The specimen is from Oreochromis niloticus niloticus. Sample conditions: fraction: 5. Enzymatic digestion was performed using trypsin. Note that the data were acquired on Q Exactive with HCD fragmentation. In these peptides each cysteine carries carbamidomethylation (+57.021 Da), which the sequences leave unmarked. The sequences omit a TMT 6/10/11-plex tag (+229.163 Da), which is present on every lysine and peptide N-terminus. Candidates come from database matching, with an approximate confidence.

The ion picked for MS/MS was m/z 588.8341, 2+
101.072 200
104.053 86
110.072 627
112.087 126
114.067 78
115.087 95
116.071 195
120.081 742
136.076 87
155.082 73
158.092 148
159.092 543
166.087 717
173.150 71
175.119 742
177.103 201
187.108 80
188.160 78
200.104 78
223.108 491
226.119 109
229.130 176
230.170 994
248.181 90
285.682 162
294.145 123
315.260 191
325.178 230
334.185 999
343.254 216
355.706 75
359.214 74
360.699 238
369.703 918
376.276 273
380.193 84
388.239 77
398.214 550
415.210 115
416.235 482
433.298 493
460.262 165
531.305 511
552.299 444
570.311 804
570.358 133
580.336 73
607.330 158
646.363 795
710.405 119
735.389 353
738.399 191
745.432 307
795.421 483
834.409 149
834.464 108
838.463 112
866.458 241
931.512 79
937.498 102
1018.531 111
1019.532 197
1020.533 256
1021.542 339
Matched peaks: 175.12 = y1 | 531.31 = y4 | 834.41 = y7 | 343.25 = b1 | 646.36 = b4 | 745.43 = b5 | 931.51 = b6 | 158.09 = y1-NH3 | 229.13 = y2-NH3 | 415.21 = y3-NH3 | 315.26 = a1 | 112.09 = imm. R-NH3 | 159.09 = imm. W | 230.17 = tag ion
Candidate: ISTDVWAR
Chance of being right: 98%
Mods: only the fixed ones; Monoisotopic mass: 1175.6502 Da; Share of listed intensity explained: 28%; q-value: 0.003; Taxon: Oreochromis niloticus; Peptide ends: one end was not made by the enzyme; Order not shown by the fragments: S2-D4